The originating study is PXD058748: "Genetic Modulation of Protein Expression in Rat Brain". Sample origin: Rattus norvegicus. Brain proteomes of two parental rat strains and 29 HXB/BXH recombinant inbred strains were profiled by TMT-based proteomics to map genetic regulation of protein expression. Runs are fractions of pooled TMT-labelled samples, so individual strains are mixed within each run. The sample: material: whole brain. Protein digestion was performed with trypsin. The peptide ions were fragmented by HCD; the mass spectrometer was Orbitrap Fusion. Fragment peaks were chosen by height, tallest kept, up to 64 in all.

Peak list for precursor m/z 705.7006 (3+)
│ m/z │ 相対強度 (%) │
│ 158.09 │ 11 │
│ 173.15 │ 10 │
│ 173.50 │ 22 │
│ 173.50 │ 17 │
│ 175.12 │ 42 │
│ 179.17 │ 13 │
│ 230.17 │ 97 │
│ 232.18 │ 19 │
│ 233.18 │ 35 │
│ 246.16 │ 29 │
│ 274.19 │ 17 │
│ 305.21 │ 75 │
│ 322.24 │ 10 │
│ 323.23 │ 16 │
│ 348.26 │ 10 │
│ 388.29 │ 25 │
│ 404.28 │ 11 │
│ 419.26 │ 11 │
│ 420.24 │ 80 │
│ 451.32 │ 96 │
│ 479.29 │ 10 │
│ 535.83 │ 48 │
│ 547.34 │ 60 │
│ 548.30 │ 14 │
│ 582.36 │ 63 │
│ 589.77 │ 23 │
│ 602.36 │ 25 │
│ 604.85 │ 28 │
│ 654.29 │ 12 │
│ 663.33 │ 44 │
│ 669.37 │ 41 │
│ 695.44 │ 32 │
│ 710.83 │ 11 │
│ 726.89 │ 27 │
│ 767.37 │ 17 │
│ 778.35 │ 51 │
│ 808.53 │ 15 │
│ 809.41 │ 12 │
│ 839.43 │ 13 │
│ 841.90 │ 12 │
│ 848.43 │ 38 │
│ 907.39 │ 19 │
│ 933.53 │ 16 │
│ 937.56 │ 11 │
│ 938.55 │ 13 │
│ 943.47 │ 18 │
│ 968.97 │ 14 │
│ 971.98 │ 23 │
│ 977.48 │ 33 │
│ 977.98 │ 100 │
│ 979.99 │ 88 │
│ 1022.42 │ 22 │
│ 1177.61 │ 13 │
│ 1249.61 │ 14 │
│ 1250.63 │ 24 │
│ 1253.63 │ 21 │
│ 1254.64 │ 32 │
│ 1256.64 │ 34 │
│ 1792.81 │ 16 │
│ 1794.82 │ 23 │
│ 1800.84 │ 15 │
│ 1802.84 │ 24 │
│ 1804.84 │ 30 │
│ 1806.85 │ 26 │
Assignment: (tmtpro)-DQDDEDRELIMK(tmtpro)
ID confidence: almost certain
Modified residues: a TMTpro tag on the N-terminus and a TMTpro tag on K12; Formula: C76[13C]14H149N19[15N]4O32S; Precursor error: -0.5 ppm; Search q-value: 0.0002; Order not shown by the fragments: none
Identified fragments: [(305.21, "intact tag"), (420.24, "b1"), (451.32, "y1"), (547.34, "y6++"), (548.30, "b2"), (582.36, "y2"), (589.77, "b7++"), (604.85, "y7++"), (654.29, "b8++"), (663.33, "b3"), (669.37, "y8++"), (695.44, "y3"), (710.83, "b9++"), (726.89, "y9++"), (767.37, "b10++"), (778.35, "b4"), (808.53, "y4"), (839.43, "y11-H2O++"), (848.43, "y11++"), (907.39, "b5"), (1022.42, "b6")]